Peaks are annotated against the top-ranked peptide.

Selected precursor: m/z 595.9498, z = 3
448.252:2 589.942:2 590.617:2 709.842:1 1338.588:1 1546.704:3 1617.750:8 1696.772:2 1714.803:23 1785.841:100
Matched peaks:
448.25 y4
1546.70 y13
1617.75 y14
1714.80 y15
1338.59 b12
1696.77 y15-H2O
589.94 parent-H2O+++
1785.84 parent
Likeliest peptide: APAEQASSHSWWPFGK
Confidence in the match: 0.90
Close rivals: none found
Mods: none; Molecular formula: C83H112N22O23; Calculated monoisotopic mass: 1784.8271 Da; Backbone bonds with an ion: 4 of 15; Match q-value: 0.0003; Precursor neutral mass: 1784.828 Da; Order not shown by the fragments: E4-W12, P13-K16

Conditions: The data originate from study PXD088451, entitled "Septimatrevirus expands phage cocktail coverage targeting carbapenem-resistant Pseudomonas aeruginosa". Digestion protease: trypsin. For these measurements the instrument was timsTOF HT.